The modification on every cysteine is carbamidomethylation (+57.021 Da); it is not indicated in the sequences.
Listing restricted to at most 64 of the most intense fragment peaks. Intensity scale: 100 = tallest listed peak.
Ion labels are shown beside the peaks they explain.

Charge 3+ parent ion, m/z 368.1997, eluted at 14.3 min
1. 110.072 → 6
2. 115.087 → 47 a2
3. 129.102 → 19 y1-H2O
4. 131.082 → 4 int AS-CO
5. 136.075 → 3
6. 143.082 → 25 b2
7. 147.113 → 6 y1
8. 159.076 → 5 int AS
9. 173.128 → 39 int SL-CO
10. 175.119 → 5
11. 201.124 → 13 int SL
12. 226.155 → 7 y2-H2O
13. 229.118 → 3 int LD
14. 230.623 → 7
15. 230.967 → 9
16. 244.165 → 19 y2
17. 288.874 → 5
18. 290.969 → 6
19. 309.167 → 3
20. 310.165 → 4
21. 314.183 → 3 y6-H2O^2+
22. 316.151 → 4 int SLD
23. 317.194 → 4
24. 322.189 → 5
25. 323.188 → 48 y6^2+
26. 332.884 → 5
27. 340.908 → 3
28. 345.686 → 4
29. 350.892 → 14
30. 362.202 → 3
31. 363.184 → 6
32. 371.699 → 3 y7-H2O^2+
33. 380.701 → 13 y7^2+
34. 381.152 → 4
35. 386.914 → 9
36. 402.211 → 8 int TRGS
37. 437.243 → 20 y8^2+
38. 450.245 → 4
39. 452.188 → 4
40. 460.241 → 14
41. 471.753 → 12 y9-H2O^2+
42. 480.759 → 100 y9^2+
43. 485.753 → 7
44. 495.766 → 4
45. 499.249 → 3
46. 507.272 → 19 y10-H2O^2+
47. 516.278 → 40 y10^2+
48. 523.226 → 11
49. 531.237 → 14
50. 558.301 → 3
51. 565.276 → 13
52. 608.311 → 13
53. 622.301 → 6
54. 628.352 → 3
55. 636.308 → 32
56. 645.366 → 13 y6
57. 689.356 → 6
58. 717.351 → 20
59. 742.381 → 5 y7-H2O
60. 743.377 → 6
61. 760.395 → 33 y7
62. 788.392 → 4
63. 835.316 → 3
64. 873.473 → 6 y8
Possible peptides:
- AASLDTRGSPK	0.99
Modifications: none
Calculated mass: 1101.5778 Da
Bond coverage: 7 of 10
Stretches of unproven order: T6-S9

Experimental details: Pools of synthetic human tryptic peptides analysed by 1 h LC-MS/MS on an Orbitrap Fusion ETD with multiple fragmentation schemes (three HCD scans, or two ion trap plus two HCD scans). Conditions of this sample: run type: standard. Fragmentation technique: HCD. Origin: chemical peptide synthesis.